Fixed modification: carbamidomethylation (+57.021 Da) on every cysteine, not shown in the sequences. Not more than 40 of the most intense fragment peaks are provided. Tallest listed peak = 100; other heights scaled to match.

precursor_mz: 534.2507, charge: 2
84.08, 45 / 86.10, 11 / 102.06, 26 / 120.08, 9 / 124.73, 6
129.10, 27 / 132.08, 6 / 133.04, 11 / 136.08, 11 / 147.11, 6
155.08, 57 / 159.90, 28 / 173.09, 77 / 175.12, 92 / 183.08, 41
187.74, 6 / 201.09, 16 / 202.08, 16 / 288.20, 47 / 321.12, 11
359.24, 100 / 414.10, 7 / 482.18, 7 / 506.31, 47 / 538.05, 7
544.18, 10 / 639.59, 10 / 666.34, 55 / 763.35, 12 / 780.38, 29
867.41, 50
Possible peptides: {"EASNCFAIR": "99%"}
Formula: C44H70N14O15S
Calculated monoisotopic mass: 1066.4866 Da
Bond coverage: 7 of 8
Protein match: Integral membrane protein 2B (ITM2B, Q9Y287)
Position in protein: 244-252
Organism: Homo sapiens
Residues whose order the peaks leave open: E1-A2
Assigned peaks: 86.10 Imm-L/I, 102.06 a1, 120.08 Imm-F, 133.04 Imm-C(cam), 173.09 a2, 175.12 y1, 183.08 b2-H2O, 201.09 b2, 202.08 internal SN, 288.20 y2, 359.24 y3, 506.31 y4, 544.18 b5-H2O, 666.34 y5, 763.35 y6-NH3, 780.38 y6, 867.41 y7

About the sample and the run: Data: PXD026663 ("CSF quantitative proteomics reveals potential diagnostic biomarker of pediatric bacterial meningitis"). This sample is of Homo sapiens origin. Conditions of this sample: material: cerebrospinal fluid. The peptides come from proteins digested with trypsin. MS/MS acquired on Q Exactive. Charge deconvolution was applied to those fragments whose charge was readable.